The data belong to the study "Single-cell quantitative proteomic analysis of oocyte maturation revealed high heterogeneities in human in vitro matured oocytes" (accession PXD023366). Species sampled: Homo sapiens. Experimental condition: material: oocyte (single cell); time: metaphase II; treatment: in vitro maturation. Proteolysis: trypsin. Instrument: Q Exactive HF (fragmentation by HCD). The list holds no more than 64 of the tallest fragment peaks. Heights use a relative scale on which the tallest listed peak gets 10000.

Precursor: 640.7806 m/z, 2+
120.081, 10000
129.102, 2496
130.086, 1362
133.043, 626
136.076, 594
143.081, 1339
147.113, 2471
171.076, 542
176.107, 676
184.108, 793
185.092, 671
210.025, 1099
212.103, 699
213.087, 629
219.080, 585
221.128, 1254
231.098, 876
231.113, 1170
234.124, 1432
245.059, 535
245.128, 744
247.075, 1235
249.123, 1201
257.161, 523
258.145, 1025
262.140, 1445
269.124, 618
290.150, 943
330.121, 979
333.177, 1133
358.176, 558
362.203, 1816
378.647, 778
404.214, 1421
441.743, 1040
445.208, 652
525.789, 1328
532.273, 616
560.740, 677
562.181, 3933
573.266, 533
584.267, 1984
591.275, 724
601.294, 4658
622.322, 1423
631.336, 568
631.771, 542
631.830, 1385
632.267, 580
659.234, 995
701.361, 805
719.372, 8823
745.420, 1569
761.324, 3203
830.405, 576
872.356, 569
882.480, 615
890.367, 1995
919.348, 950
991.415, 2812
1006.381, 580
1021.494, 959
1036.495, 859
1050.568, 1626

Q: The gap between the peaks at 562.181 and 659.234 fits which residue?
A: Observed 97.053, residue mass 97.053, matched to proline (P).

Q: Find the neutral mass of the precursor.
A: Subtract 1.00728 from the m/z and multiply the result by 2: 1279.547 Da.

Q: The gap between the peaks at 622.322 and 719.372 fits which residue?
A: Gap of 97.050 observed, consistent with residue mass 97.053 for proline (P).

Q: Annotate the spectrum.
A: 147.113: y1 +K; 362.203: y3 +SQ; 622.322: y5 +PY; 719.372: y6 +P; 1036.495: y9 +STE; 245.059: b2 +M[+15.9949]D[-18.0106]; 562.181: b5 +STE; 659.234: b6 +P; 919.348: b8 +PY; 1006.381: b9 +S; 129.102: y1-H2O; 130.086: y1-NH3; 257.161: y2-H2O; 258.145: y2-NH3; 701.361: y6-H2O; 830.405: y7-H2O; 631.771: p-H2O^2; 632.267: p-NH3^2; 358.176: internal PPY; 445.208: internal PPYS; 573.266: internal PPYSQ; 136.076: Y immonium

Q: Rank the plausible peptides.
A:
#1 M[+15.9949]D[-18.0106]STEPPYSQK [85%]
#2 another sequence or form [15%]

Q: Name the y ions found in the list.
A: y1, y3, y5, y6 and y9.

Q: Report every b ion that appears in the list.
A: b2, b5, b6, b8 and b9.

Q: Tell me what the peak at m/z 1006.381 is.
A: You are looking at b9 at m/z 1006.381, which corresponds to the first 9 residues (MDSTEPPYS), charge 1+.